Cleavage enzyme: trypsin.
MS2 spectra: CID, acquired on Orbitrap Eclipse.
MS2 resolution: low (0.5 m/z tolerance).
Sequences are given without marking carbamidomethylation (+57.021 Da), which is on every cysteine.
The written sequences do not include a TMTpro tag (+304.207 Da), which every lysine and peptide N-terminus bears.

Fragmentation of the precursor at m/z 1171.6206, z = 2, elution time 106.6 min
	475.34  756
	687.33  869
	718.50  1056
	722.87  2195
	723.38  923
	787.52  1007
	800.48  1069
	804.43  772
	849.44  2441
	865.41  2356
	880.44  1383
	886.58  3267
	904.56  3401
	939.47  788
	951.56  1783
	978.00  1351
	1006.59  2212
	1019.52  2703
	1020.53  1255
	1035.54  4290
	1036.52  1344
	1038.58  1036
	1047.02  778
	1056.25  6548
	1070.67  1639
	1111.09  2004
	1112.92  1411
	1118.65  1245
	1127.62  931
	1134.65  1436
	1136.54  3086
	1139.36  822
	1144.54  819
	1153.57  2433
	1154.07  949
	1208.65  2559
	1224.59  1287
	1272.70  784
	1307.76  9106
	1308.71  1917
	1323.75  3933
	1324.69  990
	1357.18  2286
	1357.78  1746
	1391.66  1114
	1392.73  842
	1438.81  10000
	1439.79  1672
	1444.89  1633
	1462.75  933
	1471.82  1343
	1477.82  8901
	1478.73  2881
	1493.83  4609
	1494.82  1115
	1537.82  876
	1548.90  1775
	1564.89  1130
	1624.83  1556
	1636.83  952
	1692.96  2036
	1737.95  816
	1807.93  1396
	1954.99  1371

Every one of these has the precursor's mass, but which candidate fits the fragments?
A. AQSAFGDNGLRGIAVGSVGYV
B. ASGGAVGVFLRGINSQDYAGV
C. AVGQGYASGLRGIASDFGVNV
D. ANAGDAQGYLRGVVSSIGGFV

Final answer: C, AVGQGYASGLRGIASDFGVNV. Matched b and y ions per candidate: 2 for A, 3 for B, 16 for C and 3 for D.

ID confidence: 0.99
Identified fragments:
1134.65	y11
1391.66	y14
1462.75	y15
475.34	b2
880.44	b6
951.56	b7
1038.58	b8
1208.65	b10
1692.96	b15
1807.93	b16
1954.99	b17
978.00	b17^2+
1006.59	b18^2+
1056.25	b19^2+
804.43	y16-18^2+
1047.02	b19-18^2+
904.56	b16^2+ or y9-17
1392.73	y14 iso1